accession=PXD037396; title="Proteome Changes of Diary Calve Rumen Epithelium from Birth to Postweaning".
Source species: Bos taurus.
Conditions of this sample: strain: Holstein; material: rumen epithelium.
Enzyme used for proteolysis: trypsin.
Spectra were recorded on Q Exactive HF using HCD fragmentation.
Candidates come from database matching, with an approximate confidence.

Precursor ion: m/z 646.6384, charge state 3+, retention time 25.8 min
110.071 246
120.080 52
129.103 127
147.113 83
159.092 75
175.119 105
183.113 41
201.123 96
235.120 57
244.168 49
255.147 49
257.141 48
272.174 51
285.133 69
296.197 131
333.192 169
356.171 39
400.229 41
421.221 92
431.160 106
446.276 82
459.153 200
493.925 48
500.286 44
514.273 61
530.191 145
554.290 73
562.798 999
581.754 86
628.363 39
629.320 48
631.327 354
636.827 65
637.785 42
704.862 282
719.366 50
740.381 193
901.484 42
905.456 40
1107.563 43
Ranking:
1) C[+39.9949]SDLAFHPTQNAGRPQR: 35%
Observed mass: 1936.893 Da
What each peak is:
110.071 246 imm H
120.080 52 imm F
129.103 127 ?
147.113 83 ?
159.092 75 ?
175.119 105 y1
183.113 41 ?
201.123 96 ?
235.120 57 internal-HP
244.168 49 ?
255.147 49 ?
257.141 48 internal-FH-CO
272.174 51 ?
285.133 69 internal-FH
296.197 131 ?
333.192 169 ?
356.171 39 internal-AFH
400.229 41 y3
421.221 92 ?
431.160 106 a4
446.276 82 ?
459.153 200 b4
493.925 48 ?
500.286 44 ?
514.273 61 y9++
530.191 145 b5
554.290 73 y10-NH3++
562.798 999 y10++
581.754 86 ?
628.363 39 ?
629.320 48 ?
631.327 354 y11++
636.827 65 ?
637.785 42 ?
704.862 282 y12++
719.366 50 ?
740.381 193 y13++
901.484 42 ?
905.456 40 ?
1107.563 43 y10-NH3